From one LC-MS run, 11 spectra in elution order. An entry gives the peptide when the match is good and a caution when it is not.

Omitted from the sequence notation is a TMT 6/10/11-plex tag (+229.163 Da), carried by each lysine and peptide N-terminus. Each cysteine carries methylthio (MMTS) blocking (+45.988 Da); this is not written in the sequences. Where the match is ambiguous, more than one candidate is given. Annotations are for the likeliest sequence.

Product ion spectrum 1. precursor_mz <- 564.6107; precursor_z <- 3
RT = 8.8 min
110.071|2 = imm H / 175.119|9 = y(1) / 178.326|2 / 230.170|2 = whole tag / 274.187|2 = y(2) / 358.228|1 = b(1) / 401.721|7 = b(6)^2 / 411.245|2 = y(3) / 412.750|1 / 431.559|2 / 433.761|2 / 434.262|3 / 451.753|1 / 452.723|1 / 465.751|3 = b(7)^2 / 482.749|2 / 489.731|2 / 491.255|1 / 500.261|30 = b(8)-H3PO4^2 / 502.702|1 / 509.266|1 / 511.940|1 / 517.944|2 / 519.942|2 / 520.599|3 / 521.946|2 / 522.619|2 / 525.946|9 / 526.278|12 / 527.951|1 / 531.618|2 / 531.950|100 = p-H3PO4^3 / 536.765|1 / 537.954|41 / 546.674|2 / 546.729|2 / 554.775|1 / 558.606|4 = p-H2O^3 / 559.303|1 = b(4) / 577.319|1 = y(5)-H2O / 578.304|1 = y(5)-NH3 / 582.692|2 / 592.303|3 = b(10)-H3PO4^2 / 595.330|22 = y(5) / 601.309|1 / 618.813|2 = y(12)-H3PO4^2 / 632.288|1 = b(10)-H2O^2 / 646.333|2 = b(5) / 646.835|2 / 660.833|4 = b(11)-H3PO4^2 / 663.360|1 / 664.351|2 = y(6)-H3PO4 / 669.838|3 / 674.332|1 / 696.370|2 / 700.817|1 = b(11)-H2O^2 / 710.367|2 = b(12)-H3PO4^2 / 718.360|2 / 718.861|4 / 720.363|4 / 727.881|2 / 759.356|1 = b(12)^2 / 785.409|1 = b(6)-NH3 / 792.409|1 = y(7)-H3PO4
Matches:
- QGSGSRQS[Phospho]PSHVR 0.99

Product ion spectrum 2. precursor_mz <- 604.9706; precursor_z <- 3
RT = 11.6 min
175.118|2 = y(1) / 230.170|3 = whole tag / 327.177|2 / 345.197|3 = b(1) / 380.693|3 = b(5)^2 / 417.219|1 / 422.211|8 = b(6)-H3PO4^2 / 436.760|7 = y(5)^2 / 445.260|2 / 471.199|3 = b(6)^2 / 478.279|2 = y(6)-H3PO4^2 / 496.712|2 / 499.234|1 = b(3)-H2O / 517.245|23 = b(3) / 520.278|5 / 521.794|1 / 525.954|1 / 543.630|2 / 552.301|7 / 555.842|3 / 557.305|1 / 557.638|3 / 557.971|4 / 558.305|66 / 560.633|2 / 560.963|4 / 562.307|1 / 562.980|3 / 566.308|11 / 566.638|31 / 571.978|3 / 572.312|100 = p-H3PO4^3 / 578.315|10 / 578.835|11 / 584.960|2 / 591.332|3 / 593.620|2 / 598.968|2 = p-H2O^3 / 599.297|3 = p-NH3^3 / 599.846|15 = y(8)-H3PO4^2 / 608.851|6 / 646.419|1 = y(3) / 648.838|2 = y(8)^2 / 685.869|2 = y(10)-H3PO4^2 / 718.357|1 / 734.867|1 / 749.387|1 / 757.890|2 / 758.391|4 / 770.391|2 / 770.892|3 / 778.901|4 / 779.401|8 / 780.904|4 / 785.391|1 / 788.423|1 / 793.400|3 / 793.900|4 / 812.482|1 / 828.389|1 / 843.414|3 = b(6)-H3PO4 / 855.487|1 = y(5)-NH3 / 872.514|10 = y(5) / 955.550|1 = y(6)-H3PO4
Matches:
- DGDSRT[Phospho]PEKNR 0.98

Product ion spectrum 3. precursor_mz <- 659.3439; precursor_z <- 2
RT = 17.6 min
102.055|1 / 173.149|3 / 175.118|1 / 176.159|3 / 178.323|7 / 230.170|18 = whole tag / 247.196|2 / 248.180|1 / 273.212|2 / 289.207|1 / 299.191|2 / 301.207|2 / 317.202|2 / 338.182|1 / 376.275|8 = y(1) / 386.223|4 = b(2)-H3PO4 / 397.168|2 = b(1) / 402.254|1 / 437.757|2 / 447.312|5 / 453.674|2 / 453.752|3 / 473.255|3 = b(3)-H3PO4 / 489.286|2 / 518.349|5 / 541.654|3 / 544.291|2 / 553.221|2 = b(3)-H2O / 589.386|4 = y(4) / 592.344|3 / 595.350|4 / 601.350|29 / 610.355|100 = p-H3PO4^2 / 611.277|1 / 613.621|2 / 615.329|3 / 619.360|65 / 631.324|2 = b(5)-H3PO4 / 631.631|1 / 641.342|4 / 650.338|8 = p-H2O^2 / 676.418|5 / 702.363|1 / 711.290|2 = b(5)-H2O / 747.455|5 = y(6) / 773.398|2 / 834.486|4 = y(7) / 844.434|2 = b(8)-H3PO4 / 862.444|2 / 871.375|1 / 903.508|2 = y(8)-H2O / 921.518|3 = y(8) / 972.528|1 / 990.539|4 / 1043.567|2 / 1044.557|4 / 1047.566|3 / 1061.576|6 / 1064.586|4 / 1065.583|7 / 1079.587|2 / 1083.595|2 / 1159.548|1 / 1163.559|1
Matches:
- S[Phospho]SSSAVGGK 0.75
- S[Phospho]SSASVGGK 0.20
The order of two neighbouring residues is in doubt.

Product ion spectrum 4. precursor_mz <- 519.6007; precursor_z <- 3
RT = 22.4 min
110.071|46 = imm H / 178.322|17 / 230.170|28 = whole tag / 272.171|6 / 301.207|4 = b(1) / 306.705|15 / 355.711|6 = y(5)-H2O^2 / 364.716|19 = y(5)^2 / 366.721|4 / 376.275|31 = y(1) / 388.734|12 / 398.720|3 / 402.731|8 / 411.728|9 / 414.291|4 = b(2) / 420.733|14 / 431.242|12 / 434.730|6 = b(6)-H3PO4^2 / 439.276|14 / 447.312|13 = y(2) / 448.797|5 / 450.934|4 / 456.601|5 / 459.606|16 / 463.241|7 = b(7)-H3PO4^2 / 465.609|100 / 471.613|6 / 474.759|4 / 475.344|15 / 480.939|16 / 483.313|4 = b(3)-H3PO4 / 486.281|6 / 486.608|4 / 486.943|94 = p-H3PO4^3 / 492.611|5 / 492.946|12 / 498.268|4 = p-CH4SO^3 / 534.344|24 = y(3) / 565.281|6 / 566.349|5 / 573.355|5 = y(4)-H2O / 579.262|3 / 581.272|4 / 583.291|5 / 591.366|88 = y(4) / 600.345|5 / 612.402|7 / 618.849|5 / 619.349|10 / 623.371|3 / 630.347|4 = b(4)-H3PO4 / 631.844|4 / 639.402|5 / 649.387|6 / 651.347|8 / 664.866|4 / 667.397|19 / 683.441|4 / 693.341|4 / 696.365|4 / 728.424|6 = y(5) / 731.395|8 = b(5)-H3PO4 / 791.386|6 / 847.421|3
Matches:
- ALS[Phospho]M[Oxidation]THGSAK 0.95

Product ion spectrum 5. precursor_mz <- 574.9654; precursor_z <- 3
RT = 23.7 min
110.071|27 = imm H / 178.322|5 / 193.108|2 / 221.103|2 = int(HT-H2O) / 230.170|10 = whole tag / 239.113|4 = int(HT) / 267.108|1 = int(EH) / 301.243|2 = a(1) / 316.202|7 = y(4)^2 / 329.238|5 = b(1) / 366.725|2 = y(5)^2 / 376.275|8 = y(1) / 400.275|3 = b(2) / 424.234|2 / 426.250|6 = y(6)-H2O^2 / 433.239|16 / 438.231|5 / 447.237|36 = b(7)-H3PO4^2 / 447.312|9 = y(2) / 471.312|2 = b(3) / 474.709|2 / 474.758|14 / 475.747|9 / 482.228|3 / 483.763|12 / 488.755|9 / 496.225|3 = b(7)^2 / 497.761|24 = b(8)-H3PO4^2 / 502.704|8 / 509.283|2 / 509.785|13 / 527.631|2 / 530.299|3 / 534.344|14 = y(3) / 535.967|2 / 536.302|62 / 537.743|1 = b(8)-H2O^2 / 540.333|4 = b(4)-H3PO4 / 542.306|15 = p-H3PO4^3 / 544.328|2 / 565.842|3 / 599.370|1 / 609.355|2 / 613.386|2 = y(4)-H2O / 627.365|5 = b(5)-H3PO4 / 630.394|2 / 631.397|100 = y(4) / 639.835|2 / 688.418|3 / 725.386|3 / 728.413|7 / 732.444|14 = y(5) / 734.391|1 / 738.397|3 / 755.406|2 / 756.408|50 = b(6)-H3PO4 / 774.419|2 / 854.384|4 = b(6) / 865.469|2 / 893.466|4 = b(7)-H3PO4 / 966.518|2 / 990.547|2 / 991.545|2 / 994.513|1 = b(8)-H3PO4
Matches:
- VAAS[Phospho]SEHTPSAK 0.65
- VAASS[Phospho]EHTPSAK 0.30
Positional isomers that this scan does not fully resolve.

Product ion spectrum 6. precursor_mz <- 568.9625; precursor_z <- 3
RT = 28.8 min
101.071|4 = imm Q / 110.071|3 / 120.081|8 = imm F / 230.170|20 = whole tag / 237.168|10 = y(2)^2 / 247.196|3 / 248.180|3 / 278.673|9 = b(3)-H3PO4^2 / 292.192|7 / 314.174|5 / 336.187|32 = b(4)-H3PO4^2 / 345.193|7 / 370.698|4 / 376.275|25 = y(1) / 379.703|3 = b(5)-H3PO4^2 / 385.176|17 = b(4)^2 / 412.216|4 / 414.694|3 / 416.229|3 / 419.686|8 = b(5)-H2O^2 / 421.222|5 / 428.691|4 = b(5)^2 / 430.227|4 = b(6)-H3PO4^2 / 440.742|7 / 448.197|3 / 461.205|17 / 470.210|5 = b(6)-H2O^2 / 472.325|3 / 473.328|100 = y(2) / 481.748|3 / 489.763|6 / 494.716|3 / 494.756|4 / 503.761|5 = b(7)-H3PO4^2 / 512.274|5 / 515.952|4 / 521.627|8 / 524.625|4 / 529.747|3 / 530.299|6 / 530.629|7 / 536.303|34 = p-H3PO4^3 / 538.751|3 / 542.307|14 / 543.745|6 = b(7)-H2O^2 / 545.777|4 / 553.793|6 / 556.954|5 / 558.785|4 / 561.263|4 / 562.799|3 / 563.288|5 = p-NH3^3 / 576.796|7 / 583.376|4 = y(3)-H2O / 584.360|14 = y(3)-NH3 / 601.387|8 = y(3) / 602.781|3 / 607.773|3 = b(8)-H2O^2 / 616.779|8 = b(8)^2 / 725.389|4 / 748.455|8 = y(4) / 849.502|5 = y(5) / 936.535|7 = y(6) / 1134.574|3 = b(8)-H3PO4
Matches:
- RTS[Phospho]DSTFQPK 0.70
- RT[Phospho]SDSTFQPK 0.30
Positional isomers that this scan does not fully resolve.

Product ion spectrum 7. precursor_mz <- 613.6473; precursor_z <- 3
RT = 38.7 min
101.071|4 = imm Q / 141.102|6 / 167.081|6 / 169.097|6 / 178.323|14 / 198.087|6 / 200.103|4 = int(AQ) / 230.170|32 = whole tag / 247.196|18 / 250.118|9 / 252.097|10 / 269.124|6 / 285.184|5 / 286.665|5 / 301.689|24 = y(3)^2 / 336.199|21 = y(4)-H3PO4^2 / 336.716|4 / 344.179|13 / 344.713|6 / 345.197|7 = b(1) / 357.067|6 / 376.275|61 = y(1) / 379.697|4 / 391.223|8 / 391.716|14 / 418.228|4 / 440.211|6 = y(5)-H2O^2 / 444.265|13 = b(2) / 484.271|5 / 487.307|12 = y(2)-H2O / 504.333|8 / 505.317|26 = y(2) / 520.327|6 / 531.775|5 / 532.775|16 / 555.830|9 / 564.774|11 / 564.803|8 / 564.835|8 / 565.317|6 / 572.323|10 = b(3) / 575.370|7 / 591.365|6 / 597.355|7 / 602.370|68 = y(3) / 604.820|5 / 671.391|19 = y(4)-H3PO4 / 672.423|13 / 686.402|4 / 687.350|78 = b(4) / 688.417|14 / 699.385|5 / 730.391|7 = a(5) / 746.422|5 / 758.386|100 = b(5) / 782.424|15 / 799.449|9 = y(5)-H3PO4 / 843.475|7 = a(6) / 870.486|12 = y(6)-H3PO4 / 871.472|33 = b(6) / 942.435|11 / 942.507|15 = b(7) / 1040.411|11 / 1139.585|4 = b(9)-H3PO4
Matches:
- DVQDAIAQS[Phospho]PEK 0.99

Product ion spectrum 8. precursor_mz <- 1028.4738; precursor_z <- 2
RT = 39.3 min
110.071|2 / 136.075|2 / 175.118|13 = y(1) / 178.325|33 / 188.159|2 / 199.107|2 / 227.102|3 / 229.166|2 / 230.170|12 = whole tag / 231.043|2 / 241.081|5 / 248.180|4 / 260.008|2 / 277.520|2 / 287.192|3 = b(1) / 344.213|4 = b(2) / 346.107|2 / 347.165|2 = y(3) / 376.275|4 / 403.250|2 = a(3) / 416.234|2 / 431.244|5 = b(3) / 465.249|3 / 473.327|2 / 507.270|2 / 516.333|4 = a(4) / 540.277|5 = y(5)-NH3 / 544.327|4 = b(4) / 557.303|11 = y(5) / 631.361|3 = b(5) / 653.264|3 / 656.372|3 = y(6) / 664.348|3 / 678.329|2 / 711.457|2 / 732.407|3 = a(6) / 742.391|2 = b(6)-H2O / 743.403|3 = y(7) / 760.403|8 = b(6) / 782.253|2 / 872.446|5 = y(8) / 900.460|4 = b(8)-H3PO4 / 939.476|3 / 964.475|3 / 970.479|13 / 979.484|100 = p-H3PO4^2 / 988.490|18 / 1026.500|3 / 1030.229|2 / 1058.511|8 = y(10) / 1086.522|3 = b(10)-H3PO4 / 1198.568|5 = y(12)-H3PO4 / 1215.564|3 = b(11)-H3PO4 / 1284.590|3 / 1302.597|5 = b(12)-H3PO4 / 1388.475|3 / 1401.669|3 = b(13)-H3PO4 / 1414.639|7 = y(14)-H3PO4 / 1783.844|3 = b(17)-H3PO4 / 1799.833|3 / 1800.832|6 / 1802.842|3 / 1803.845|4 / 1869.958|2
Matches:
- GGSISEAS[Phospho]GEESVPLGDR 0.99

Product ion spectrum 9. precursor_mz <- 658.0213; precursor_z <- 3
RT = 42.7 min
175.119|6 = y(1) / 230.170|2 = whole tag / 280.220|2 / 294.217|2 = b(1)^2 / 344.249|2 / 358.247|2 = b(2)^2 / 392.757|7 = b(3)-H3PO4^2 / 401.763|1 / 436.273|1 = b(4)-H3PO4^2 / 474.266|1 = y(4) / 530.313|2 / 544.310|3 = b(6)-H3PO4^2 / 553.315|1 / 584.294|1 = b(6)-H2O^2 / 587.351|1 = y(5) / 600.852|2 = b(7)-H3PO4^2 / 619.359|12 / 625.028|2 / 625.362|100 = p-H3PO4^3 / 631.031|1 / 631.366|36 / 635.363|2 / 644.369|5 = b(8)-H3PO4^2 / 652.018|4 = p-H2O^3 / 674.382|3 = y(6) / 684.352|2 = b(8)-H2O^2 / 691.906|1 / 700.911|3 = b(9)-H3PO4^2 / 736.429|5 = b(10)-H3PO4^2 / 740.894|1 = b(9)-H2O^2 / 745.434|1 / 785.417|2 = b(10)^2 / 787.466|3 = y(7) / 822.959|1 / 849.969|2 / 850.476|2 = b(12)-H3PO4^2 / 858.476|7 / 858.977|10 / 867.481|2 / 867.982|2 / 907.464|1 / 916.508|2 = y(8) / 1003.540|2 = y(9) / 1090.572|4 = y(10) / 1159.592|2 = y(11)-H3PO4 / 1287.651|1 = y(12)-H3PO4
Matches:
- KQS[Phospho]SSEISLAVER 0.90
- KQSS[Phospho]SEISLAVER 0.05
Positional isomers that this scan does not fully resolve.

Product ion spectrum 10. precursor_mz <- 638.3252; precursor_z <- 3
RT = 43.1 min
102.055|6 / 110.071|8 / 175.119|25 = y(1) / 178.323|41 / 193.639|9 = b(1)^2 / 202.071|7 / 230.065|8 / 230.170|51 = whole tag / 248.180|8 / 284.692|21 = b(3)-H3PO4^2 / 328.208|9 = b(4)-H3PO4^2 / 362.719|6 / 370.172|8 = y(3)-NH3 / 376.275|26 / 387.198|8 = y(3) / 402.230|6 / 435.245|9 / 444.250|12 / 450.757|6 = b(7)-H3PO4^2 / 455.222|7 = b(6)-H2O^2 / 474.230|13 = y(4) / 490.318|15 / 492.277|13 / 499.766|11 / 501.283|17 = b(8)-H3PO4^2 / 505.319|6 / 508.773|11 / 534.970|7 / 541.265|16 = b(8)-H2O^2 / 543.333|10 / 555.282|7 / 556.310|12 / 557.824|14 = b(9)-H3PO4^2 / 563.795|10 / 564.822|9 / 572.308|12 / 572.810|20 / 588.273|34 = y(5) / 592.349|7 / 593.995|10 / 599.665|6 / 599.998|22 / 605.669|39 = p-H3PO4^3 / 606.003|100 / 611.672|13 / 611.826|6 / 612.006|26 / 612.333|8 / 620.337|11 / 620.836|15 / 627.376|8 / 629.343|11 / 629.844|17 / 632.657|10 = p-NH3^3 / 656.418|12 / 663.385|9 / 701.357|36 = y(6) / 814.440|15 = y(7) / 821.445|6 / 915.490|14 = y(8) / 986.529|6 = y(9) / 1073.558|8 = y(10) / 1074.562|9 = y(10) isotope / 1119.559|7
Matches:
- RLS[Phospho]SSSATLLNSPDR 0.95

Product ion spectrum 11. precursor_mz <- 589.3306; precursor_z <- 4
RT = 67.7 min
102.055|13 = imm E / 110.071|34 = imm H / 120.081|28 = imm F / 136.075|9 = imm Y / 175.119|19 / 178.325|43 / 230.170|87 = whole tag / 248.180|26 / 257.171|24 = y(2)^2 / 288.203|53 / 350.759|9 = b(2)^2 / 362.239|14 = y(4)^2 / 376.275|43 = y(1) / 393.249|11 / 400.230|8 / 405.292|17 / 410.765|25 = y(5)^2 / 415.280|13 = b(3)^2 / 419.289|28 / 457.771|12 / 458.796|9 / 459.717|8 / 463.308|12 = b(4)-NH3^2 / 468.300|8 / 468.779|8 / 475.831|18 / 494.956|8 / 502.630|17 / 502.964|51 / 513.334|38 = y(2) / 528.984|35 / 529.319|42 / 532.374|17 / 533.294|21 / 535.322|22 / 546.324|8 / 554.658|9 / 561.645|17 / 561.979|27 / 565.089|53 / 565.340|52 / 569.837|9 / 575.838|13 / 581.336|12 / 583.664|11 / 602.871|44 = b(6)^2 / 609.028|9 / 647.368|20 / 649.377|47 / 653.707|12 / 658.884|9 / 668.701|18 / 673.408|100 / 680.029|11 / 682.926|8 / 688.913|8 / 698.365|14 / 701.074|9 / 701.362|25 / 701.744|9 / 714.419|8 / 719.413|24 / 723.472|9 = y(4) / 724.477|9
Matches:
- LKELFDY[Phospho]SPPLHK 0.65
- LKELFDYS[Phospho]PPLHK 0.30
Positional isomers that this scan does not fully resolve.

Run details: The sample derives from Mus musculus. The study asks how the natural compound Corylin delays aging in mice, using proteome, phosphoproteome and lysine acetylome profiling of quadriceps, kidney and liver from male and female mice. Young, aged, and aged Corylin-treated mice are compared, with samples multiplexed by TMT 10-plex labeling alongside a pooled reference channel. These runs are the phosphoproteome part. The sample: strain: C57BL/6J; material: quadriceps muscle; extract: TiO2 phosphopeptide enrichment (acetyl-lysine flow-through); sex: female; mixed groups: young, aged, aged + Corylin, pooled reference. The proteins were cleaved with trypsin. The mass spectrometer was Orbitrap Fusion Lumos.